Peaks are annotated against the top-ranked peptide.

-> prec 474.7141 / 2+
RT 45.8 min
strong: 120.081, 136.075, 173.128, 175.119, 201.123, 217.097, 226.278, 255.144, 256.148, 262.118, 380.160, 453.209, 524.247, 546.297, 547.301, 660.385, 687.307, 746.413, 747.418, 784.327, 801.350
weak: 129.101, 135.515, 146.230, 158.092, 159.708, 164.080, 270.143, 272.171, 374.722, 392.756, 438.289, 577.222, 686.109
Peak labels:
175.119  y1
453.209  y3
524.247  y4
687.307  y5
801.350  y6
262.118  b2
158.092  y1-17
784.327  y6-17
120.081  immonium F
136.075  immonium Y
Best match: FNYAYDR (0.99)
PTMs: none | Explained intensity: 45% | Cleavages seen: 5 of 6 | Measured neutral mass: 947.414 Da

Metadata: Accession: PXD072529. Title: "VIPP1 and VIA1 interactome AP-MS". Species in the dataset: Synechocystis sp. PCC 6803 and Chlamydomonas reinhardtii. Digitonin lysis, anti-VIPP1 (Protein A Dynabeads) or anti-FLAG M2 immunoprecipitation, SDS-PAGE, in-gel reduction, alkylation and trypsin digestion; nano-LC C18 with Orbitrap Exploris 480 FAIMS DDA or Orbitrap Astral DIA. Recorded for this sample: extract: co-immunoprecipitation eluate, in-gel trypsin digest. Protease used: trypsin. MS/MS fragmentation: HCD.